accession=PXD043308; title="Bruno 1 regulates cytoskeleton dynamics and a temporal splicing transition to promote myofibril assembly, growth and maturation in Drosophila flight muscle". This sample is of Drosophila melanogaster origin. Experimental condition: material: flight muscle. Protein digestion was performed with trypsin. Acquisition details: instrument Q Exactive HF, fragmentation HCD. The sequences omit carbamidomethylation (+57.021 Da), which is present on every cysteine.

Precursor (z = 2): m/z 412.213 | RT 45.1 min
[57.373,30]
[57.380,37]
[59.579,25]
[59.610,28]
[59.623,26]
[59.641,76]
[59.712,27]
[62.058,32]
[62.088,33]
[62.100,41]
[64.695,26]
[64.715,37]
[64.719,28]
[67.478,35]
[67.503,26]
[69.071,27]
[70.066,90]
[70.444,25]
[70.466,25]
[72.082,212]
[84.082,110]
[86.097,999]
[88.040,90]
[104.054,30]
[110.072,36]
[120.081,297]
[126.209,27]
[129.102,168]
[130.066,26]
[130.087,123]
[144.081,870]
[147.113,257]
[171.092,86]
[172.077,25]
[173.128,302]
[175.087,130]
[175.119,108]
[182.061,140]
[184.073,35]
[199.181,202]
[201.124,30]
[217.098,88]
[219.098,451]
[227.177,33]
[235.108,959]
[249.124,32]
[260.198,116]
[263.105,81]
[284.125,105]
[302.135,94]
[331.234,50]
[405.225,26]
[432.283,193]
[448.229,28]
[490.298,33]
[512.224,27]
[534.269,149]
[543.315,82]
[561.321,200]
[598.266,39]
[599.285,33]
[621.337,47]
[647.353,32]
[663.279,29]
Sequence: DFETALK (near certain, 99%)
Modified residues: none
Theoretical neutral mass: 822.4123 Da
Share of listed intensity explained: 50%
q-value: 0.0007
Protein: Stress-induced-phosphoprotein 1 (Stip1, Q9VPN5)
Location: 190-196
Measured neutral mass: 822.411 Da
Order not shown by the fragments: D1-F2
Matched peaks: 84.082 K-NH3 immonium; 86.097 L/I immonium; 88.040 a1; 120.081 F immonium; 129.102 y1-H2O; 130.087 y1-NH3; 147.113 y1; 235.108 a2; 260.198 y2; 263.105 b2; 284.125 int. ETA-H2O; 302.135 int. ETA; 331.234 y3; 432.283 y4; 543.315 y5-H2O; 561.321 y5